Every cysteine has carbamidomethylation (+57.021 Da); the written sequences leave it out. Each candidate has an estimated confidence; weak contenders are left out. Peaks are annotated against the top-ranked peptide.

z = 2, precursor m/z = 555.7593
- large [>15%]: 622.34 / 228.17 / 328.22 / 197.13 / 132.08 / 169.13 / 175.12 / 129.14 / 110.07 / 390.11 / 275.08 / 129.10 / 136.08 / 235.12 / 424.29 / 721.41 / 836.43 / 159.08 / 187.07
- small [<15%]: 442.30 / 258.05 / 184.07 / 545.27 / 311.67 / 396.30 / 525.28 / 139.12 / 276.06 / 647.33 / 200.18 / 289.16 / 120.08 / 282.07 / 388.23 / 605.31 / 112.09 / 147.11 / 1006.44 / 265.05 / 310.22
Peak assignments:
| m/z | ion |
|---|---|
| 175.12 | y1 +R |
| 289.16 | y2 +N |
| 388.23 | y3 +V |
| 525.28 | y4 +H |
| 622.34 | y5 +P |
| 311.67 | y5++ |
| 721.41 | y6 +V |
| 836.43 | y7 +D |
| 275.08 | b2 +NC |
| 390.11 | b3 +D |
| 605.31 | y5-NH3 |
| 258.05 | b2-NH3 |
| 110.07 | H immonium |
| 112.09 | R-NH3 immonium |
Best candidate: NCDVPHVNR
Probability correct: 99%
Also possible: none
Mods: only the fixed ones; Chemical formula: C44H71N17O15S; Monoisotopic mass: 1109.5036 Da; Precursor mass error: +0.4 ppm; Intensity explained: 40%; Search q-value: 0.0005; Neutral mass: 1109.504 Da; Peptide ends: one end was not made by the enzyme

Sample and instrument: The sample was obtained from Arabidopsis thaliana. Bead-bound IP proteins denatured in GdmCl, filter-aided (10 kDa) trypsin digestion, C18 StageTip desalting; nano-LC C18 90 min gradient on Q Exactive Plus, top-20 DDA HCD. The sample: genotype: FER-GFP transgenic; treatment: FER-GFP pull-down. Enzyme used for proteolysis: trypsin. Acquisition details: instrument Q Exactive Plus, fragmentation HCD.